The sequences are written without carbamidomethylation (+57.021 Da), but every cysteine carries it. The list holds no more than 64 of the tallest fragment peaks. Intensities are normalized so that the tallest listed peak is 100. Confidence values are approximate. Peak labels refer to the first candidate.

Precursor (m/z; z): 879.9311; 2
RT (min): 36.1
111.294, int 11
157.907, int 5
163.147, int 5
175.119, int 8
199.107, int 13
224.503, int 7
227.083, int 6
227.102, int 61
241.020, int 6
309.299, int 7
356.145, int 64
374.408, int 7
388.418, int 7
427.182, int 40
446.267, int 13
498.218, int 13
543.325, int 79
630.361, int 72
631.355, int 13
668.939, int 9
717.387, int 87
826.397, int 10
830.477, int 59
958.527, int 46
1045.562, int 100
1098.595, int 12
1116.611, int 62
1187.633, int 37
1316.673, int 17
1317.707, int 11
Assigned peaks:
m/z 175.119: y1
m/z 199.107: int(EP-CO)
m/z 227.102: int(EP)
m/z 356.145: int(EPE)
m/z 427.182: int(PEEA)
m/z 446.267: y4
m/z 498.218: int(PEEAA)
m/z 543.325: y5
m/z 630.361: y6
m/z 717.387: y7
m/z 830.477: y8
m/z 958.527: y9
m/z 1045.562: y10
m/z 1098.595: y11-H2O
m/z 1116.611: y11
m/z 1187.633: y12
m/z 1316.673: y13
Leading candidate: SEPEEAASQLSSPSLAR
Est. probability: 0.99
Precursor mass error: +2.5 ppm; Intensity explained: 88%; Species: Homo sapiens; Observed mass: 1757.848 Da; Order taken from the database: S1-E4, S14-A16

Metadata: This sample is of Homo sapiens origin. Fragmented by HCD.